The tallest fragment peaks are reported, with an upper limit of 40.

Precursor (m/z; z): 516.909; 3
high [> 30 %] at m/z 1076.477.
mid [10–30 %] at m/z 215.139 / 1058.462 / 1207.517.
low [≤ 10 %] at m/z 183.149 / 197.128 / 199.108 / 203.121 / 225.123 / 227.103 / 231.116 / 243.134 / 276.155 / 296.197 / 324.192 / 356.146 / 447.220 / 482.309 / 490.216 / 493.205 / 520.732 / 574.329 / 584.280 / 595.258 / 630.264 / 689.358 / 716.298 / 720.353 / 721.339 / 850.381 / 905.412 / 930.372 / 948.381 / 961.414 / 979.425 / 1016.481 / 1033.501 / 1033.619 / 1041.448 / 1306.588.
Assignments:
199.108,int(PE-CO)
203.121,int(VM-CO)
215.139,a2
225.123,b2-H2O
227.103,int(PE)
231.116,int(VM)
243.134,b2
276.155,y2
324.192,b3-H2O
356.146,int(PEE)
447.220,y4
490.216,y8++
493.205,int(PEEH)
584.280,y5
595.258,y10-H2O++
630.264,int(PEEHH)
721.339,y6
850.381,y7
961.414,y8-H2O
979.425,y8
1058.462,y9-H2O
1076.477,y9
1207.517,y10
1306.588,y11
Leading candidate: EIVMPEEHHGNEK
Certainty: secure
Runners-up: n/a
Molecular formula: C65H101N19O23S | Theoretical neutral mass: 1547.7038 Da | Share of listed intensity explained: 82% | Backbone bonds with an ion: 9 of 12 | Residues the ladder does not order: E1-I2, G10-N11, E12-K13

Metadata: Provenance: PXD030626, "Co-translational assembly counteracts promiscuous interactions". The sample was obtained from Saccharomyces cerevisiae. Experimental condition: material: affinity pull-down eluate. The proteins underwent trypsin digestion. Tandem mass spectra were obtained on Orbitrap Fusion Lumos. Note that fragments of known charge are reported as if singly charged.